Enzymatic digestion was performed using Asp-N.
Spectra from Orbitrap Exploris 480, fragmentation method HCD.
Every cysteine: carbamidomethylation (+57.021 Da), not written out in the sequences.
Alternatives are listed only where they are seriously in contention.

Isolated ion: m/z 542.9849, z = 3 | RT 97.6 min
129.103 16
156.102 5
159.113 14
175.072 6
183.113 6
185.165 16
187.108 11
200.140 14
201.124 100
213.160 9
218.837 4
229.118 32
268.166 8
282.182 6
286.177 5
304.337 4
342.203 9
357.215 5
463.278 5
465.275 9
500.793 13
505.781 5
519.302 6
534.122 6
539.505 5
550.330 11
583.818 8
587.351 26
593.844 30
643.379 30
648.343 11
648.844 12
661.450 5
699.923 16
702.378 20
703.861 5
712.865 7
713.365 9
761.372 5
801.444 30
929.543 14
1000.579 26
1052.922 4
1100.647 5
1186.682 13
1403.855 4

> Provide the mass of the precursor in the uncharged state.
The value is 1625.933 Da, the product of (m/z − 1.00728) and 3.

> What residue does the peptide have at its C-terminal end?
G = glycine.

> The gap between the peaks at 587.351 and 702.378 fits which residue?
With a residue mass of 115.027, aspartate (D) matches the gap of 115.027.

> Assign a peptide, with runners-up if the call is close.
DLIVSVAKVDERLIG
Posterior probability: 0.99
Also possible: -

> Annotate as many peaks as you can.
y5 587.35, y6 +D 702.38, y7 +V 801.44, y8 +K 929.54, y8²⁺ 465.28, y9 +A 1000.58, y9²⁺ 500.79, y10²⁺ +V 550.33, y11 +S 1186.68, y11²⁺ 593.84, y12²⁺ +V 643.38, y13²⁺ +I 699.92, b2 +DL 229.12, b3 +I 342.20, a2 201.12, int. VS-CO 159.11, int. IV-CO 185.17, int. VS 187.11, int. AK 200.14, int. IV 213.16, int. VSV-H2O 268.17, int. VSV 286.18, int. VSVA 357.22

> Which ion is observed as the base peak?
m/z 201.124 is assigned as a2, that is, the first 2 residues (DL), charge 1+, minus CO.

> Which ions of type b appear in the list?
b2 and b3.